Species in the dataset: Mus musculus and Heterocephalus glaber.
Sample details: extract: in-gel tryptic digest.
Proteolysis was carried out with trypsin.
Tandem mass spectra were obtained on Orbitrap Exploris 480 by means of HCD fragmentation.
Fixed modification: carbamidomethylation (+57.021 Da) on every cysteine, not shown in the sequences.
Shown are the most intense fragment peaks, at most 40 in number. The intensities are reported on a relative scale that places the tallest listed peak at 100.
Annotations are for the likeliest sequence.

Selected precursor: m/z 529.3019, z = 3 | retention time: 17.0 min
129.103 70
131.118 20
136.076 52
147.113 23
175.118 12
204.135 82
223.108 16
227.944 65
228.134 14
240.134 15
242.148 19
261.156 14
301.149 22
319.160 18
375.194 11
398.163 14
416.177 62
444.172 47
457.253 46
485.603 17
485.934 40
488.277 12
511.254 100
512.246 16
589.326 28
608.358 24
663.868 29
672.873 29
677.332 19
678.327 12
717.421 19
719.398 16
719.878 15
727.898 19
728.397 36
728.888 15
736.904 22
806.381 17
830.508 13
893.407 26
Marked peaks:
129.10: y(1)-H2O
147.11: y(1)
242.15: b(2)
261.16: y(2)
375.19: y(3)
488.28: y(4)
589.33: y(5)
608.36: y(10)++
663.87: y(11)-H2O++
672.87: y(11)++
717.42: y(6)
727.90: y(12)-H2O++
728.40: y(12)-NH3++
736.90: y(12)++
830.51: y(7)
Proposed sequence: IQEKEQIKTLNNK (confident, 99%)
Modified residues: none; Molecular formula: C68H120N20O23; Matched intensity: 32%; Bond coverage: 10 of 12; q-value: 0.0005; Protein: Keratin, type II cytoskeletal 8 (Krt8, G5BJ39); Position in protein: 91-103; Observed mass: 1584.884 Da; Residues the ladder does not order: K4-Q6